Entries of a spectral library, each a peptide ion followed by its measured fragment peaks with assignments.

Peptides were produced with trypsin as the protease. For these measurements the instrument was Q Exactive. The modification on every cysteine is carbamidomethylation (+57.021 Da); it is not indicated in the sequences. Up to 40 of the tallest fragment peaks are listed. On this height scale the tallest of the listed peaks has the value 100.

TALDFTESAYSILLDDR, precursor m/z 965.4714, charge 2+
{"mz": 214.119, "i": 14}
{"mz": 243.109, "i": 9}
{"mz": 290.146, "i": 6} = y2
{"mz": 369.177, "i": 11}
{"mz": 534.246, "i": 9}
{"mz": 631.344, "i": 5} = y5
{"mz": 647.331, "i": 13}
{"mz": 760.414, "i": 7}
{"mz": 831.456, "i": 10} = y7
{"mz": 888.477, "i": 13}
{"mz": 989.519, "i": 22}
{"mz": 994.523, "i": 14} = y8
{"mz": 1065.561, "i": 10} = y9
{"mz": 1102.606, "i": 23}
{"mz": 1112.547, "i": 7}
{"mz": 1152.588, "i": 28} = y10
{"mz": 1161.069, "i": 7}
{"mz": 1211.492, "i": 6}
{"mz": 1217.634, "i": 10}
{"mz": 1218.621, "i": 7}
{"mz": 1281.635, "i": 19} = y11
{"mz": 1333.116, "i": 5}
{"mz": 1353.563, "i": 4}
{"mz": 1374.713, "i": 5}
{"mz": 1382.685, "i": 26} = y12
{"mz": 1396.618, "i": 25}
{"mz": 1424.610, "i": 20}
{"mz": 1470.772, "i": 76}
{"mz": 1529.757, "i": 16} = y13
{"mz": 1644.771, "i": 11} = y14
{"mz": 1879.913, "i": 6}
{"mz": 2008.948, "i": 11}
{"mz": 2221.055, "i": 14}
{"mz": 2263.187, "i": 12}
{"mz": 2321.153, "i": 24}
{"mz": 2439.236, "i": 6}
{"mz": 2493.186, "i": 21}
{"mz": 2551.331, "i": 9}
{"mz": 2594.227, "i": 20}
{"mz": 2681.272, "i": 100}
Match confidence: probable

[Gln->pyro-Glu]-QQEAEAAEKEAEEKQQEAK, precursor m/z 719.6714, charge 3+
{"mz": 201.087, "i": 20} = int(EA)
{"mz": 212.103, "i": 16} = a2
{"mz": 218.150, "i": 17} = y2
{"mz": 226.155, "i": 16}
{"mz": 240.098, "i": 77} = b2
{"mz": 240.135, "i": 18}
{"mz": 244.166, "i": 95}
{"mz": 272.125, "i": 9} = int(AEA)
{"mz": 296.197, "i": 38}
{"mz": 314.208, "i": 21}
{"mz": 352.115, "i": 30} = b3-NH3
{"mz": 369.141, "i": 64} = b3
{"mz": 377.147, "i": 10}
{"mz": 407.230, "i": 31}
{"mz": 423.154, "i": 9} = b4-NH3
{"mz": 440.179, "i": 23} = b4
{"mz": 449.277, "i": 11}
{"mz": 458.227, "i": 9} = y4-NH3
{"mz": 529.263, "i": 15}
{"mz": 585.299, "i": 10} = y5-H2O
{"mz": 586.290, "i": 10} = y5-NH3
{"mz": 603.314, "i": 13} = y5
{"mz": 729.345, "i": 10}
{"mz": 731.409, "i": 16} = y6
{"mz": 860.441, "i": 33} = y7
{"mz": 989.497, "i": 29} = y8
{"mz": 1060.529, "i": 44} = y9
{"mz": 1171.562, "i": 12} = y10-H2O
{"mz": 1189.569, "i": 49} = y10
{"mz": 1317.660, "i": 41} = y11
{"mz": 1446.730, "i": 26}
{"mz": 1517.748, "i": 51} = y13
{"mz": 1570.779, "i": 13} = y14-H2O
{"mz": 1588.783, "i": 100} = y14
{"mz": 1699.814, "i": 29} = y15-H2O
{"mz": 1717.827, "i": 54} = y15
{"mz": 1788.866, "i": 77} = y16
{"mz": 1900.890, "i": 9} = y17-NH3
{"mz": 1917.903, "i": 36} = y17
{"mz": 2139.998, "i": 11}
Match confidence: confident